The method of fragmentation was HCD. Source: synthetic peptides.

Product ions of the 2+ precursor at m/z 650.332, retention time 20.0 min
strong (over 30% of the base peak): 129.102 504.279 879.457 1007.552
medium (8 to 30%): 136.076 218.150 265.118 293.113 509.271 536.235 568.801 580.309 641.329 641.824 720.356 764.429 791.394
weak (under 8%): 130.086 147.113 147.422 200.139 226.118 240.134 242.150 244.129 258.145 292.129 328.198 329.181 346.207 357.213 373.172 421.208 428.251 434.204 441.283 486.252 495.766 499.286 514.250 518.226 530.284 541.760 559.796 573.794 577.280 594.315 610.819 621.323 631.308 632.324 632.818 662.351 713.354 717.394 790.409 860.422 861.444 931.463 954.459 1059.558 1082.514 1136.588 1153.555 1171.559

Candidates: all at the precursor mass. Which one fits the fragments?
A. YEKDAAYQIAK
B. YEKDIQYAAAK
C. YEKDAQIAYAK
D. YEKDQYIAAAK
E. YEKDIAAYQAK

Answer E: YEKDIAAYQAK. Count of matched b and y ions: 15 for A, 15 for B, 15 for C, 15 for D and 21 for E.

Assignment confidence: near certain, 99%
Ions assigned: 147.11 y1; 218.15 y2; 346.21 y3; 509.27 y4; 580.31 y5; 764.43 y7; 879.46 y8; 1007.55 y9; 504.28 y9^2+; 1136.59 y10; 568.80 y10^2+; 293.11 b2; 421.21 b3; 536.24 b4; 720.36 b6; 791.39 b7; 954.46 b8; 1082.51 b9; 541.76 b9^2+; 1153.56 b10; 577.28 b10^2+; 129.10 y1-H2O; 130.09 y1-NH3; 200.14 y2-H2O; 328.20 y3-H2O; 329.18 y3-NH3; 861.44 y8-H2O; 495.77 y9-NH3^2+; 559.80 y10-H2O^2+; 518.23 b4-H2O; 631.31 b5-H2O; 265.12 a2; 641.33 precursor-H2O^2+; 641.82 precursor-NH3^2+; 240.13 internal EK-H2O; 244.13 internal KD; 258.15 internal EK; 292.13 internal YQ; 357.21 internal KDI; 373.17 internal EKD; 428.25 internal KDIA; 434.20 internal AAYQ; 486.25 internal EKDI; 136.08 immonium Y